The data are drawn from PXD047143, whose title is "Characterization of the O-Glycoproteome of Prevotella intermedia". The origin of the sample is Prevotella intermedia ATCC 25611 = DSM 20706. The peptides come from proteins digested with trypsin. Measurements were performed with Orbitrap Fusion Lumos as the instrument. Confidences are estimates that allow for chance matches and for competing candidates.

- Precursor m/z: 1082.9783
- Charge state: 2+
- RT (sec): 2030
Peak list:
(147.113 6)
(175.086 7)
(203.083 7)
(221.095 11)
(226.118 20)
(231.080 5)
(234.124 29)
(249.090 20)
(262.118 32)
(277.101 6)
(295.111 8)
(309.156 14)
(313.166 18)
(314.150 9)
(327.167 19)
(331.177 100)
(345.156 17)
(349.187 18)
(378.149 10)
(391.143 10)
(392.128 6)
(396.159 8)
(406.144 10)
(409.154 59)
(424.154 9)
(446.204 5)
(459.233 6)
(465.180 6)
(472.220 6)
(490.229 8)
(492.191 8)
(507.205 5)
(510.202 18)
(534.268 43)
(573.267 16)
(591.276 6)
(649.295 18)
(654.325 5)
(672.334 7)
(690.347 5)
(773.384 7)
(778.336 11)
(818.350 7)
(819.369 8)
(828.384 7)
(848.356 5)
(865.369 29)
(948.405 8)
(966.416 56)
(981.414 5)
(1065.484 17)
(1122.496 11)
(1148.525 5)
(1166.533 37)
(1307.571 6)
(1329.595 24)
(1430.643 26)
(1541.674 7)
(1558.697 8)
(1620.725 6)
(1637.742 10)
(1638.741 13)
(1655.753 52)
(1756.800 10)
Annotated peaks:
m/z 147.113: y(1)
m/z 221.095: int M(+15.99)T-28
m/z 226.118: int PQ
m/z 231.080: int M(+15.99)T-18
m/z 234.124: a(2)
m/z 249.090: int M(+15.99)T
m/z 262.118: b(2)
m/z 295.111: int FM(+15.99)
m/z 309.156: int TPQ-18
m/z 327.167: int TPQ
m/z 331.177: y(2)-18
m/z 345.156: b(3)-64
m/z 349.187: y(2)
m/z 378.149: int FM(+15.99)T-18
m/z 391.143: b(3)-18
m/z 392.128: b(3)-17
m/z 396.159: int FM(+15.99)T
m/z 409.154: b(3)
m/z 446.204: b(4)-64
m/z 459.233: y(3)-18
m/z 490.229: int PQTY
m/z 492.191: b(4)-18
m/z 510.202: b(4)
m/z 534.268: y(4)
m/z 591.276: int PQTYT
m/z 649.295: y(5)
m/z 690.347: int PQTYTV
m/z 778.336: y(6)
m/z 818.350: b(7)-18
m/z 819.369: y(14)-18(2+)
m/z 828.384: y(14)(2+)
m/z 865.369: y(7)
m/z 948.405: y(8)-18
m/z 966.416: y(8)
m/z 981.414: b(8)-18
m/z 1065.484: y(9)
m/z 1148.525: y(10)-18
m/z 1166.533: y(10)
m/z 1329.595: y(11)
m/z 1430.643: y(12)
m/z 1541.674: y(13)-17
m/z 1558.697: y(13)
m/z 1637.742: y(14)-18
m/z 1638.741: y(14)-17
m/z 1655.753: y(14)
m/z 1756.800: y(15)
Best match: NFM(+15.99)TPQTYTVTSEDGQW(+15.99)K
Conf.: fairly high
Could also be: none found
Modified residues: oxidation on M3 and oxidation on W17 | Formula: C94H137N23O34S | Theoretical neutral mass: 2163.9419 Da | Bonds covered: 15 of 17 | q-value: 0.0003 | Order not shown by the fragments: N1-F2, G15-Q16